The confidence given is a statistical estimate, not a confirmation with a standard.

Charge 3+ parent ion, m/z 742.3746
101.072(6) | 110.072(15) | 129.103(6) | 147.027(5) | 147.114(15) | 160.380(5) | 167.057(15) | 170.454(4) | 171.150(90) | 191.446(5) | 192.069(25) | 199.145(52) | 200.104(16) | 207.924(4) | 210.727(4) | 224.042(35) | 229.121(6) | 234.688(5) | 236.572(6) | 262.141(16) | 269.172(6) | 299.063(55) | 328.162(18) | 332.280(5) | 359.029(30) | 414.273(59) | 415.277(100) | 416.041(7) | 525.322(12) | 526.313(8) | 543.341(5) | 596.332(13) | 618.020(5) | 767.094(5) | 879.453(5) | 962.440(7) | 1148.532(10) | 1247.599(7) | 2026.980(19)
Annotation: y1 at 147.114 | y2 at 262.141 | y10 at 962.440 | y11 at 1148.532 | y12 at 1247.599 | y19 at 2026.980 | b2 at 199.145 | y1-H2O at 129.103 | a2 at 171.150 | int. GAA at 200.104 | imm. H at 110.072
Suggested sequence: VVIDLTEAHVWDDSGAAALDK
P(correct): 0.90
Precursor mass error: +0.4 ppm | Explained intensity: 36% | Cleavages seen: 6 of 20 | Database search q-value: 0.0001 | Source protein: Putative sulfate transporter YbaR (ybaR, P55189) | Residues: 429-449 | Organism: Bacillus subtilis | Order not fixed by the main ion series: I3-H9, D12-L19

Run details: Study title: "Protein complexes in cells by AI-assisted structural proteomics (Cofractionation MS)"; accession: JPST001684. The sample analysed here came from Bacillus subtilis subsp. subtilis str. 168. Digestion was done with trypsin. Source instrument: Q Exactive.